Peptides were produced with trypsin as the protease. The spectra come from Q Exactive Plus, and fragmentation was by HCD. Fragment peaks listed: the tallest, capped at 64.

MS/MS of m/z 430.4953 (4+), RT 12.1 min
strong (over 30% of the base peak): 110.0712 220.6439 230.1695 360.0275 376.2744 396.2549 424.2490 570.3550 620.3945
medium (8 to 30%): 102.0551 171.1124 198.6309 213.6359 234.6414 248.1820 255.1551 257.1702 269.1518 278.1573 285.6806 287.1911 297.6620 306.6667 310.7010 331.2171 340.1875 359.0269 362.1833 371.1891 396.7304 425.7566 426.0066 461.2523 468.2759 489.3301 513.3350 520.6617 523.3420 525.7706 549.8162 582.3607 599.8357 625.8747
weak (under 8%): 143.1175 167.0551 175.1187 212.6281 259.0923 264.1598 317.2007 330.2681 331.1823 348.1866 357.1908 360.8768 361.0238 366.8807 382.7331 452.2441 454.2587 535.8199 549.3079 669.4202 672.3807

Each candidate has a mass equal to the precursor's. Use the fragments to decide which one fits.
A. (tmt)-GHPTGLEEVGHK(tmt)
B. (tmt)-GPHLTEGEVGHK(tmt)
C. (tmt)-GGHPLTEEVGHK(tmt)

The answer is A. Number of matched b and y ions: 15 for A, 10 for B and 10 for C.

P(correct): 99%
Peaks accounted for:
- 376.27: y(1)
- 513.34: y(2)
- 257.17: y(2)++
- 570.36: y(3)
- 285.68: y(3)++
- 669.42: y(4)
- 549.31: y(8)++
- 599.84: y(9)++
- 287.19: b(1)
- 424.25: b(2)
- 212.63: b(2)++
- 340.19: b(5)++
- 396.73: b(6)++
- 461.25: b(7)++
- 525.77: b(8)++
- 331.18: b(5)-H2O++
- 452.24: b(7)-H2O++
- 396.25: a(2)
- 143.12: GL-CO internal
- 171.11: GL internal
- 259.09: EE internal
- 102.06: imm(E)
- 110.07: imm(H)
- 230.17: intact tag